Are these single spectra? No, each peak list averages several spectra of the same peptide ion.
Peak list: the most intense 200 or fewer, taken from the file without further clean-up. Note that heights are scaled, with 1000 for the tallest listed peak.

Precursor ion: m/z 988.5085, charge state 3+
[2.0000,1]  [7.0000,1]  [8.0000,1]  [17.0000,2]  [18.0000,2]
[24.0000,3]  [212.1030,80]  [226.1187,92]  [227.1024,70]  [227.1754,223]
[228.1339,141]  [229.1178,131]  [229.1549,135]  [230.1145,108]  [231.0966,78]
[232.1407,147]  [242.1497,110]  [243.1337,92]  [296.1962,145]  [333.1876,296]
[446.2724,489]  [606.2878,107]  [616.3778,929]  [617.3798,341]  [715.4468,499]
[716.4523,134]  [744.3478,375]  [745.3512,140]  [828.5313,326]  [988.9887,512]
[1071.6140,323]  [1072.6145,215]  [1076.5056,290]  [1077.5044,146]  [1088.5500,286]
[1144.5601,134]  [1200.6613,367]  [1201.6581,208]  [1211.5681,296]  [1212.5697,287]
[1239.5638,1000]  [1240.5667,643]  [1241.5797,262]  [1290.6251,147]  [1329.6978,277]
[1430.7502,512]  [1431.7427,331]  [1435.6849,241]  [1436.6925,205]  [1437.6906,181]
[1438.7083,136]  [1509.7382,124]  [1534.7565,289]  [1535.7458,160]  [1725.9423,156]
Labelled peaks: 232.14 = y2 +GR; 333.19 = y3 +T; 446.27 = y4 +I; 616.38 = y6 +GI; 715.45 = y7 +V; 828.53 = y8 +L; 1071.61 = y10 +NE; 1200.66 = y11 +E; 1329.70 = y12 +E; 1430.75 = y13 +T; 1725.94 = y16 +PVV; 243.13 = b2 +EL; 227.18 = II internal; 231.10 = TE internal; 296.20 = PVV internal; 617.38 = y6 isotope; 716.45 = y7 isotope; 1072.61 = y10 isotope; 1201.66 = y11 isotope; 1431.74 = y13 isotope
Call: ELTERNGFAGYPVVTEENELVGIITGR
Confidence: 90%
Calculated monoisotopic mass: 2962.5036 Da; Matched intensity: 47%; Taxon: Escherichia coli; Residues the ladder does not order: E1-L2, T3-Y11, P12-V14, N18-E19, G22-I23, G26-R27

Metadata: Sample from Escherichia coli. Which fragmentation method? HCD.